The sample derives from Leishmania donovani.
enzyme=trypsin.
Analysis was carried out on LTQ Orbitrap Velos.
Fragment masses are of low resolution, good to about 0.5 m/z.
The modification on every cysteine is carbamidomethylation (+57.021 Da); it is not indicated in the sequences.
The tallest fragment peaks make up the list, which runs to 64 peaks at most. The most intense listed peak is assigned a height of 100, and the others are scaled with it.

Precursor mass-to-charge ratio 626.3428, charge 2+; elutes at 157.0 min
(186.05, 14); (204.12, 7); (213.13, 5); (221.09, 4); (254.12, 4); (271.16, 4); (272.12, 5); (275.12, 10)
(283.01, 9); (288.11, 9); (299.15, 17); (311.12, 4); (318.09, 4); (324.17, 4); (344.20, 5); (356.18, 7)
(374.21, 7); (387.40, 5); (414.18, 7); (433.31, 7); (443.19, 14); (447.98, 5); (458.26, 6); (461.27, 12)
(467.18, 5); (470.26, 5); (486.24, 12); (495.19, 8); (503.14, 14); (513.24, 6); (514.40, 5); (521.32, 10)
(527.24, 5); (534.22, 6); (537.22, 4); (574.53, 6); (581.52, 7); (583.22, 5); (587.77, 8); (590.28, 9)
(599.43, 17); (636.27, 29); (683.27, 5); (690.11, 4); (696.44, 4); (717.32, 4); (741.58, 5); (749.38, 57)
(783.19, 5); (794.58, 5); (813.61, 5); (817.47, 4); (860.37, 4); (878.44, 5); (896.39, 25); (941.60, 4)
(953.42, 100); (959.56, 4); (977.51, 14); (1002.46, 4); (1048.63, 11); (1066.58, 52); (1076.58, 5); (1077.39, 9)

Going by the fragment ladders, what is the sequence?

The precursor ion (m/z 626.3428, charge 2+) has a neutral mass of 1250.671 Da.

From a start of water plus a proton (19.018), the y ions read from the C-terminal end:
y2 204.12: +185.10 = possibly A + N, or G + K/Q
y3 275.12: +71.00 = A
y4 374.21: +99.09 = V
y5 521.32: +147.11 = F
y6 636.27: +114.95 = D
y7 749.38: +113.11 = L/I
y8 896.39: +147.01 = F
y9 953.42: +57.03 = G
y10 1066.58: +113.16 = L/I
Delta (MH+ - last y): 185.10 = possibly A + N, or G + K/Q

b series (read from the N-terminus; start 1.007, a proton):
b2 186.05: +185.04 = possibly A + N, or G + K/Q
b3 299.15: +113.10 = L/I
b5 503.14: +203.99 = possibly F + G, or G + M(+15.99)
b 977.51: +474.37 = residues left unassigned
Going from the last b ion to the whole peptide (MH+ minus water): 256.16 = perhaps K/Q + K/Q

These steps get as far as [185.04 Da]LGFLDFVA[185.10 Da], leaving the gaps open. I and L are not distinguished.

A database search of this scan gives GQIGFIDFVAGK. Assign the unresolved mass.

Gap 185.04 -> GQ (185.080)
Gap 185.10 -> GK (185.116)
Whole peptide: calculated 1250.666 Da, measured 1250.671.

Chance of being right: 0.99
Annotation:
m/z 186.05: b2
m/z 204.12: y2
m/z 271.16: a3
m/z 275.12: y3
m/z 299.15: b3
m/z 374.21: y4
m/z 486.24: b5-NH3
m/z 503.14: b5
m/z 521.32: y5
m/z 636.27: y6
m/z 749.38: y7
m/z 860.37: b8-H2O
m/z 896.39: y8
m/z 953.42: y9
m/z 959.56: b9-H2O
m/z 977.51: b9
m/z 1048.63: b10 or y10-H2O
m/z 1066.58: y10